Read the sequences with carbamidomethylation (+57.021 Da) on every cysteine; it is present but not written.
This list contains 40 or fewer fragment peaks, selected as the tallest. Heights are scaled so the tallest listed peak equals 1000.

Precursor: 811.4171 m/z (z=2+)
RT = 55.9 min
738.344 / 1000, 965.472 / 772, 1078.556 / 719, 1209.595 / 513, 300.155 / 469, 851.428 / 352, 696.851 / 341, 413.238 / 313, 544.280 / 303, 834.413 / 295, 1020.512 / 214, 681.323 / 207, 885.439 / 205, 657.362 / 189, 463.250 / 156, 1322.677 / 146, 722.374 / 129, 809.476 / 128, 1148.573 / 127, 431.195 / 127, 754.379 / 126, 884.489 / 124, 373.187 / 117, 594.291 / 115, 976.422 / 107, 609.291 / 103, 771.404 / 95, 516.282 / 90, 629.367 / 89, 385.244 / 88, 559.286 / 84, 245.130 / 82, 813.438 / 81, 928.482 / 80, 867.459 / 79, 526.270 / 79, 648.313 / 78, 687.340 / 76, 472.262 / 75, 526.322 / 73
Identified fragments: {"y5+": 463.250, "y6+ +M": 594.291, "y7+ +S": 681.323, "y8+ +G": 738.344, "y9+ +I": 851.428, "y10+ +N": 965.472, "y11+ +L": 1078.556, "y12+ +M": 1209.595, "y13+ +L": 1322.677, "b3+ +GEI": 300.155, "b4+ +L": 413.238, "b5+ +M": 544.280, "b6+ +L": 657.362, "b7+ +N": 771.404, "b8+ +I": 884.489, "b5-H2O+": 526.270, "b7-NH3+": 754.379, "b8-NH3+": 867.459, "a4+": 385.244, "a5+": 516.282, "a6+": 629.367, "internal-LM": 245.130, "internal-LMLN": 472.262}
Best match: GEILMLNIGSMSTGAK [near certain]
Mods: none | Elemental formula: C68H120N18O23S2 | Theoretical neutral mass: 1620.8215 Da | Explained intensity: 72% | Bonds covered: 9 of 15 | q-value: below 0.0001 | Precursor neutral mass: 1620.820 Da

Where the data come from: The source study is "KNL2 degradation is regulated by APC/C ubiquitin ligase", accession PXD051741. Source species: Arabidopsis thaliana. The sample was digested using trypsin. Instrument for these spectra: maXis.